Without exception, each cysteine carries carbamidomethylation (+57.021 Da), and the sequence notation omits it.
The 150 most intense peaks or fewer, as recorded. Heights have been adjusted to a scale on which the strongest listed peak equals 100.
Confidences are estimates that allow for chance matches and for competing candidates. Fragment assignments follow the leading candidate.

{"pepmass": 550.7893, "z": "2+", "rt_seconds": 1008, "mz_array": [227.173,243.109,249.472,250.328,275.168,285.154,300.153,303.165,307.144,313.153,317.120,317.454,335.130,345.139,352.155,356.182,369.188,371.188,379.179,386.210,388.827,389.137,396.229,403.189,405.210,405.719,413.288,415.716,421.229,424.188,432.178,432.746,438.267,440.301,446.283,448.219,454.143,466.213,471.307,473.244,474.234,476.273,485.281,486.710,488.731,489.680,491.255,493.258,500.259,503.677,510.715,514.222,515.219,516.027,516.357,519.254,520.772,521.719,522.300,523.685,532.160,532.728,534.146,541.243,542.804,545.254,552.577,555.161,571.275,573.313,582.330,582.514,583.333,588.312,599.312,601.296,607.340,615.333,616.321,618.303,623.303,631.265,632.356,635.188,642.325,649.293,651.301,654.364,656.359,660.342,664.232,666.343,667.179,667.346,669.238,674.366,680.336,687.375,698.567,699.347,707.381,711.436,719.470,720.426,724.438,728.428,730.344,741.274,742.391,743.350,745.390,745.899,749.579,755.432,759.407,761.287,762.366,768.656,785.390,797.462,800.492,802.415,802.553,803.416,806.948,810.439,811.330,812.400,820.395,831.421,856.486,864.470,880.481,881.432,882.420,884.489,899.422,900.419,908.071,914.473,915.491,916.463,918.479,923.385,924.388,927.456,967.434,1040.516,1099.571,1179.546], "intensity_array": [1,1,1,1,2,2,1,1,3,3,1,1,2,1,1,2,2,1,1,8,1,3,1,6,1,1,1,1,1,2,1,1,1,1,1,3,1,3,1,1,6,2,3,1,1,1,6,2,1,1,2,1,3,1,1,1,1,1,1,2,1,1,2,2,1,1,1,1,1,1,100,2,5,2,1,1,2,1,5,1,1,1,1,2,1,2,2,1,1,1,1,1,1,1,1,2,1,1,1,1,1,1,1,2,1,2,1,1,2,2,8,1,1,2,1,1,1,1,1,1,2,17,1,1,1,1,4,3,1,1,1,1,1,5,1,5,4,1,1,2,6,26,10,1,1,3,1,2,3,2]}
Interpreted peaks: 582.330 y5 | 916.463 y8 | 802.415 y7 | 745.390 y6 | 386.210 y3 | 491.255 a5 | 583.333 y5 M+1 | 616.321 b6 | 899.422 y8-NH3 | 485.281 y4 | 448.219 int. LNGY | 369.188 y3-NH3 | 588.312 a6 | 285.154 int. LNG | 519.254 b5 | 900.419 y8-NH3 M+1 | 785.390 y7-NH3 | 803.416 y7 M+1
Peptide candidates:
- ALNGYPVPNR: secure, 99%
Modified residues: none
Error: -12.2 ppm
Matched intensity: 50%
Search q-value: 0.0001
Source protein: Actin cytoskeleton-regulatory complex protein PAN1 (PDIGIT_LOCUS14831, A0A9W4XWY8)
Protein's organism: Periconia digitata
Residues whose order the peaks leave open: A1-L2, P8-R10

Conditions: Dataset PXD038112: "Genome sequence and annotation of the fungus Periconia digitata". The sample originates from Periconia digitata. Experimental condition: strain: Y3 (CNCM I-4278); material: mycelium. Protease for the digest: trypsin. Mass spectrometer used: timsTOF Pro.